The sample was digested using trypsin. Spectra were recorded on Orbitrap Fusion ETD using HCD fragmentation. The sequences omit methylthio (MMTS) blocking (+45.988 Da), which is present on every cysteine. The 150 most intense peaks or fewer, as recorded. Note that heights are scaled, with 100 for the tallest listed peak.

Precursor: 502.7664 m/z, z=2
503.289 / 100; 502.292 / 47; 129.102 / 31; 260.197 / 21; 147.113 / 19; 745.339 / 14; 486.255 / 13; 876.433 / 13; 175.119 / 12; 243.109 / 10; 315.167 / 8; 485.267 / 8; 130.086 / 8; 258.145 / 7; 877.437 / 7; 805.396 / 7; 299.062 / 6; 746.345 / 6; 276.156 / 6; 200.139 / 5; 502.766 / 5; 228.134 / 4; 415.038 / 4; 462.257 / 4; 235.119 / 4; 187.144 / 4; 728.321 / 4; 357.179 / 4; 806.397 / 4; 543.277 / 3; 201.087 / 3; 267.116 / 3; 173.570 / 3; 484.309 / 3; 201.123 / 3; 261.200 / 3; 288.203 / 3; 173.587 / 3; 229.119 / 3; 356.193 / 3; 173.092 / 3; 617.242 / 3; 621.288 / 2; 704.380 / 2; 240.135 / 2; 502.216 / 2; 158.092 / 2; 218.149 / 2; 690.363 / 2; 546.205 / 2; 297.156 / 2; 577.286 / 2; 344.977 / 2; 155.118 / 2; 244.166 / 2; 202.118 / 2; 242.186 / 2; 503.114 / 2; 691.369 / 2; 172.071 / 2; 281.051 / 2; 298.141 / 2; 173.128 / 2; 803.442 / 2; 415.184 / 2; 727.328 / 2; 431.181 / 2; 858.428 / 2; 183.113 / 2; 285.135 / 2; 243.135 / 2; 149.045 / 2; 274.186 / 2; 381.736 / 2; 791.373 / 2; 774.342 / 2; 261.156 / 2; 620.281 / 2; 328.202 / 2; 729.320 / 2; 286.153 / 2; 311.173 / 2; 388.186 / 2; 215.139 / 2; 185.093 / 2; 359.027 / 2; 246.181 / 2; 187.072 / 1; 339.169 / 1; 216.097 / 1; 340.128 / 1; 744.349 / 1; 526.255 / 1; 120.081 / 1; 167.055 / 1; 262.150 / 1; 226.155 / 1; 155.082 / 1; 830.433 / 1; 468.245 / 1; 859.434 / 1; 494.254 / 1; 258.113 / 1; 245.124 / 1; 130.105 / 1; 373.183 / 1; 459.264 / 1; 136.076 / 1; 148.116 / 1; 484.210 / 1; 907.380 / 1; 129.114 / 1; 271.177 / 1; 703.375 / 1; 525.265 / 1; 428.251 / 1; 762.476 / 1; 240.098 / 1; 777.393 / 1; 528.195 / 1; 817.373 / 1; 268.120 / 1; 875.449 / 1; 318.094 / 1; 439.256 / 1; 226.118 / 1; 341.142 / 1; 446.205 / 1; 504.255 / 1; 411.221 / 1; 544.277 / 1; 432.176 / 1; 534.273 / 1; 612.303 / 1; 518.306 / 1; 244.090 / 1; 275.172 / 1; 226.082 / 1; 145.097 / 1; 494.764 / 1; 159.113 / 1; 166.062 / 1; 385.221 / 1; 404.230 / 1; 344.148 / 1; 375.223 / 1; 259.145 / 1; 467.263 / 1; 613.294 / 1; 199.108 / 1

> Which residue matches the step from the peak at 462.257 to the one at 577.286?
The two peaks differ by 115.029; this matches aspartate (D), residue mass 115.027.

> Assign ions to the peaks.
  175.119 y1
  462.257 y3
  577.286 y4
  690.363 y5
  876.433 y7
  258.145 b2
  315.167 b3
  428.251 b4
  543.277 b5
  158.092 y1-NH3
  858.428 y7-H2O
  240.135 b2-H2O
  297.156 b3-H2O
  298.141 b3-NH3
  411.221 b4-NH3
  525.265 b5-H2O
  526.255 b5-NH3
  494.254 prec-NH3++
  502.766 prec++
  129.114 imm R
  544.277 b5 isotope
  691.369 y5 isotope
  859.434 y7-H2O isotope
  877.437 y7 isotope

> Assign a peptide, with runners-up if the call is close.
KEGLDMRR
Probability: 90%
Not ruled out: none

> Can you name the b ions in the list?
b2, b3, b4 and b5.

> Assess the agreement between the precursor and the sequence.
Calculated m/z 502.7689 implies an error of -5.0 ppm.

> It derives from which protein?
Neuronal tyrosine-phosphorylated phosphoinositide-3-kinase adapter 1 (Nyap1, Q3URQ9), residues 764 to 771.

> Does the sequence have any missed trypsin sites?
2, located after K1 and R7.